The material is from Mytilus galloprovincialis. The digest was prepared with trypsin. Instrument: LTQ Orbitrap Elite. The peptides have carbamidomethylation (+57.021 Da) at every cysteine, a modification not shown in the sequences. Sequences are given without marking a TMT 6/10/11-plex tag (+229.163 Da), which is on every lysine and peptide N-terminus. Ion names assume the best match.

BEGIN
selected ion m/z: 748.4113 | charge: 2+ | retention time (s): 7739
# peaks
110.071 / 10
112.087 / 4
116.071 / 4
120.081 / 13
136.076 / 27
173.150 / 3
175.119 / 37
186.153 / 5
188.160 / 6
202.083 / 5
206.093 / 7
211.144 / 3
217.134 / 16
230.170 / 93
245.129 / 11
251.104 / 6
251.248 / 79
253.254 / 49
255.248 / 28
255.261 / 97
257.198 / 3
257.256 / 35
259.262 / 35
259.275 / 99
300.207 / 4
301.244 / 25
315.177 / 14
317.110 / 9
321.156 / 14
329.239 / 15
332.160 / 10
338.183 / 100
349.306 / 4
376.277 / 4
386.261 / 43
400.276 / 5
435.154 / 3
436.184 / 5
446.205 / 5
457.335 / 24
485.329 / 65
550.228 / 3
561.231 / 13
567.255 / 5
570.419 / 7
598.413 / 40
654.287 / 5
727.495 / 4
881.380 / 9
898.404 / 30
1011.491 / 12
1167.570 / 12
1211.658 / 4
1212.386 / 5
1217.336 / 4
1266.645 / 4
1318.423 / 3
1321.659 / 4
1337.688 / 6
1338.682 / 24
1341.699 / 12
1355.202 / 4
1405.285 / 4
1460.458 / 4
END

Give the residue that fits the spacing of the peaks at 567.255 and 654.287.
The distance between the peaks is 87.032, which fits the residue mass of serine (S), 87.032.

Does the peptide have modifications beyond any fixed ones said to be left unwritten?
None to report.

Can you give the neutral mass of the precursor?
1494.808 Da. Working: subtract the proton mass 1.00728 from the m/z, then multiply by 2.

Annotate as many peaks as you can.
y1 +R: 175.12
y2 +Y: 338.18
y4 +ND: 567.26
y5 +S: 654.29
y7 +PF: 898.40
y8 +I: 1011.49
y10 +GV: 1167.57
b1 +V: 329.24
b2 +G: 386.26
b3 +V: 485.33
b4 +I: 598.41
y2-17: 321.16
y3-17: 436.18
y4-17: 550.23
y7-17: 881.38
a1: 301.24
a3: 457.34
a4: 570.42
int. SND: 317.11
int. PFS: 332.16
int. PFSN: 446.21
int. PFSND: 561.23
immonium R-17: 112.09
immonium F: 120.08
immonium Y: 136.08
whole tag: 230.17

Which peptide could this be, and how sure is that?
VGVIPFSNDYR - very strong